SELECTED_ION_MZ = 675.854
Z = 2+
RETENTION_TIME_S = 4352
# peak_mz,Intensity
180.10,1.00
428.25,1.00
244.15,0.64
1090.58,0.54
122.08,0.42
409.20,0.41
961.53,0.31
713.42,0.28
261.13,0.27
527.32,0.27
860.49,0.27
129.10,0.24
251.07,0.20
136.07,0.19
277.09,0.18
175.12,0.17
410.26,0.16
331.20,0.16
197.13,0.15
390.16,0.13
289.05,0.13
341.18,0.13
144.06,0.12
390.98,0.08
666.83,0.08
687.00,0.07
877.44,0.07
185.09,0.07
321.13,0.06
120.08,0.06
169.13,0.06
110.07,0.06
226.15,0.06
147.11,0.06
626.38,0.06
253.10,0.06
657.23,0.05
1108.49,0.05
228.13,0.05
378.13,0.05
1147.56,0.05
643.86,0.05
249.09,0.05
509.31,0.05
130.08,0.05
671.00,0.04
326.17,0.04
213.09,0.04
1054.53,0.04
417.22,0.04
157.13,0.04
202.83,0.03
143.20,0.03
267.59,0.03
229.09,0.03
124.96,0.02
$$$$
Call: IM[+15.9949]ETFSVVPSPK (0.99)
Formula: C61H99N13O19S
Theoretical neutral mass: 1349.6901 Da
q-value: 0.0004
Order not shown by the fragments: I1-M2, S10-P11
Fragment assignments:
428.25 → y4
1090.58 → y10
961.53 → y9
713.42 → y7
261.13 → b2
527.32 → y5
860.49 → y8
129.10 → y1-18
331.20 → y3
197.13 → b2-64
120.08 → imm F
226.15 → y2-18
147.11 → y1
626.38 → y6
378.13 → int. M[+15.9949]ET
643.86 → precursor-64^2+
509.31 → y5-18
326.17 → b3-64

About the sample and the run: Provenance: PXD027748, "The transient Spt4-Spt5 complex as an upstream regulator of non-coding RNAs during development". The sample derives from Paramecium tetraurelia. Anti-FLAG M2 agarose immunoprecipitation from whole-cell lysates, glycine or 3xFLAG peptide elution; TCEP reduction, MMTS blocking, trypsin digestion; nanoACQUITY RP-18 nano-LC, 160 min ACN gradient, Q Exactive data-dependent MS/MS. Experimental condition: material: whole-cell extract; time: beginning of sexual cycle (meiosis); medium: WGP medium, then starved; extract: anti-FLAG immunoprecipitate. The proteins underwent trypsin digestion. MS instrument: Q Exactive.